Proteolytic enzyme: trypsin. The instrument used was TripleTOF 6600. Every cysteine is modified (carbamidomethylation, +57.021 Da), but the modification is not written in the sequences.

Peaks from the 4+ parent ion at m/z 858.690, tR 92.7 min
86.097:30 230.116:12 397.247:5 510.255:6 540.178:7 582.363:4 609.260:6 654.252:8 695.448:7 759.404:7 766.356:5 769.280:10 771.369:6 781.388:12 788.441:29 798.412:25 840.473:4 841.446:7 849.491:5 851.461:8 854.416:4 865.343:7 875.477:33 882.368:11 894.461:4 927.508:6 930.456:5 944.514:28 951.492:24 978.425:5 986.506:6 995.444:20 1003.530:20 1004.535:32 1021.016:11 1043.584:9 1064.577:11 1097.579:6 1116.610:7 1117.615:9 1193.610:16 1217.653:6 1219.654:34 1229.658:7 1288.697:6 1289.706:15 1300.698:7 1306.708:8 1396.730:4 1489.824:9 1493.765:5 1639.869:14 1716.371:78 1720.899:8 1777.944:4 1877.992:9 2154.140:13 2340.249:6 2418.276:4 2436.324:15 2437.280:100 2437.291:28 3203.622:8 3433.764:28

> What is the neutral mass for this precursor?
Take the m/z, subtract 1.00728, multiply what remains by 4, and you get 3430.731 Da.

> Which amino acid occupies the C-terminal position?
Lysine, symbol K.

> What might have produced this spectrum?
TQM[Oxidation]NYDLIPSVIYTHPEIAWVGKNEQQLK, probability 0.99

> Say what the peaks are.
  86.097 imm. L/I
  230.116 b2
  397.247 internal-IPSV
  540.178 internal-M[Oxidation]NYD
  654.252 b5
  759.404 y6
  769.280 b6
  854.416 p-17^4
  865.343 b7-17
  882.368 b7
  927.508 y8-17
  944.514 y8
  978.425 b8-17
  995.444 b8
  1021.016 y17^2
  1043.584 y9
  1229.658 y10
  1300.698 y11
  1639.869 y14
  1716.371 p^2
  1877.992 y16
  2154.140 y18
  2340.249 y20
  2437.291 y21
Probably co-isolated: IISLATIQSPLGAQFR (2+), giving y7 788.441, y8 875.477, y9 1003.530, y10 1116.610, y12 1288.697